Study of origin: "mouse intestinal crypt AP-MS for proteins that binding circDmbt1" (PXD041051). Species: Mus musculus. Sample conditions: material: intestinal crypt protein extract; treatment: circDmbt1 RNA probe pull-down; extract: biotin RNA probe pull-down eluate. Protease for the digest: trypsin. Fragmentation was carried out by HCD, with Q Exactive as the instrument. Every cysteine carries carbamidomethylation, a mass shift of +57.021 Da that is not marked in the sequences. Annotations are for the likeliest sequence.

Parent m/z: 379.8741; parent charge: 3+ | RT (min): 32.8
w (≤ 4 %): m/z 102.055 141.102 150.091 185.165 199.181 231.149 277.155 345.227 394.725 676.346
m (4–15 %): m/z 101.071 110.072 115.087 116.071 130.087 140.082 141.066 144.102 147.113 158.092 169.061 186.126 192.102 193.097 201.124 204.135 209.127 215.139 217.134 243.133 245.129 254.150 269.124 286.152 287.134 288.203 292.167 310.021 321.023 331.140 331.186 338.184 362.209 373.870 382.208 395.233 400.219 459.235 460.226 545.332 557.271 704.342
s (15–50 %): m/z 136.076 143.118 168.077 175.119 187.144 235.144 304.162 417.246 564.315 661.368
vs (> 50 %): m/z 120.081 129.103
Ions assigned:
a1 101.071
immonium E 102.055
immonium F 120.081
immonium Y 136.076
a2 158.092
b2-H2O 168.077
b2-NH3 169.061
y1 175.119
y3^2 209.127
internal LE-CO 215.139
internal PF-CO 217.134
internal LE 243.133
internal PF 245.129
y2-H2O 286.152
y2-NH3 287.134
internal YK 292.167
y2 304.162
b3-H2O 331.140
y5^2 331.186
precursor-H2O^3 373.870
y6^2 395.233
y3-NH3 400.219
y3 417.246
b4-H2O 459.235
b5-NH3 557.271
y4 564.315
y5 661.368
b6-NH3 704.342
Peptide call: QGYKPFLER
Posterior probability: 99%
Mass error: +2.3 ppm | Intensity explained: 59% | Organism: Mus musculus | Neutral mass: 1136.600 Da | Stretches of unproven order: Q1-Y3